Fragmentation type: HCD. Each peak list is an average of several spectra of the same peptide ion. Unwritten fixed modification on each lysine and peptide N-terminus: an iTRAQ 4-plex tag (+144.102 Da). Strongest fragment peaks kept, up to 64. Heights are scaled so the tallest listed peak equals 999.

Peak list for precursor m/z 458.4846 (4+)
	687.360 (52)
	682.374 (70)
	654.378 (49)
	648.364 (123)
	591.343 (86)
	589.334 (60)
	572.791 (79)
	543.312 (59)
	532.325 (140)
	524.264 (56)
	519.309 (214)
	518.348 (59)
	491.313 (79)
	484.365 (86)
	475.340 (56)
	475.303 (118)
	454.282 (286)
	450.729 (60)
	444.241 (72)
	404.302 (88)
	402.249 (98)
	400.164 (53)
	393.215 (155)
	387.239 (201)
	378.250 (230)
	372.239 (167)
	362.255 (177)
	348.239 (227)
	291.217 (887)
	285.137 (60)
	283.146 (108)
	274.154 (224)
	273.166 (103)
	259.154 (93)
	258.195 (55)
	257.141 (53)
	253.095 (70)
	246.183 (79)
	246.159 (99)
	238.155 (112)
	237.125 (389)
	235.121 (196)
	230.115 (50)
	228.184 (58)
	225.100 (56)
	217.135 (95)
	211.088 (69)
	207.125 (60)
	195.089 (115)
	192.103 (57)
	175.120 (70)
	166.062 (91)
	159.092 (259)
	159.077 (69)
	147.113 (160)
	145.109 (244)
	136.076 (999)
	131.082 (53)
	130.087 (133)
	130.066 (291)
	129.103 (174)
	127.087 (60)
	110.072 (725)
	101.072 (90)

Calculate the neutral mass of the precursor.
Using (m/z − 1.00728) × 4, the mass is 1829.909 Da.

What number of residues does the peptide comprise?
Residues: 12.

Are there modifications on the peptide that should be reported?
No modifications to list.

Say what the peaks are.
291.217 → y1 +K
454.282 → y2 +Y
591.343 → y3 +H
648.364 → y4 +G
393.215 → y5(2+) +H
450.729 → y6(2+) +D
524.264 → y7(2+) +F
572.791 → y8(2+) +P
274.154 → b1 +E
387.239 → b2 +L
687.360 → b4 +WN
246.159 → a1
195.089 → int(HG)
225.100 → int(DH-CO)
253.095 → int(DH)
400.164 → int(FDH)
110.072 → imm(H)
136.076 → imm(Y)
159.092 → imm(W)
145.109 → intact tag

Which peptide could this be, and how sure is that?
ELWNPFDHGHYK (prob. 99%)

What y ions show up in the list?
y1, y2, y3, y4, y5, y6, y7 and y8.

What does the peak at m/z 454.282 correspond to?
The peak at m/z 454.282 is the ion y2, which here means the last 2 residues (YK), charge 1+.

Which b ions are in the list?
b1, b2 and b4.